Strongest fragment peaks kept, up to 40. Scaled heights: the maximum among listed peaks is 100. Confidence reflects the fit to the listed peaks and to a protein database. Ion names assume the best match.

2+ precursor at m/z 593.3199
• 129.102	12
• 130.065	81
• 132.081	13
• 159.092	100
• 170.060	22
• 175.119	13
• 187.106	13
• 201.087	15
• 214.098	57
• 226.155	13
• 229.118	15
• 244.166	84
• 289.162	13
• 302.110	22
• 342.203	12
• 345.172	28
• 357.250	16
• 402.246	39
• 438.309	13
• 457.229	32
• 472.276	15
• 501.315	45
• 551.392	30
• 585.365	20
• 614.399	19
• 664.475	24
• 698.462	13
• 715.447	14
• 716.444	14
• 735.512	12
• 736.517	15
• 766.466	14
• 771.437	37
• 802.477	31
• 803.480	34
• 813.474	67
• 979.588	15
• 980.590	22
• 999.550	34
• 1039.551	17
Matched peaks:
ion	m/z
y(1)-H2O	129.102
imm(W)	159.092
y(2)-H2O	226.155
y(2)	244.166
internal-DII	342.203
a(2)	345.172
y(3)	357.250
internal-DIID	457.229
y(4)	472.276
y(5)	585.365
y(7)	813.474
y(8)	999.550
Proposed sequence: WWDIIDIPK
Confidence: 99%
Mods: none | Elemental formula: C59H84N12O14 | Calculated mass: 1184.6230 Da | Intensity explained: 39% | Bonds covered: 6 of 8

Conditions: Sample species: Mus musculus. Recorded for this sample: material: primary myoblasts; genotype: floxed control (Tnf flox); time: 2 days differentiation; extract: cytoplasmic protein fraction. Digestion was done with trypsin. The measurements used Orbitrap Exploris 480 as the mass spectrometer and HCD for fragmentation.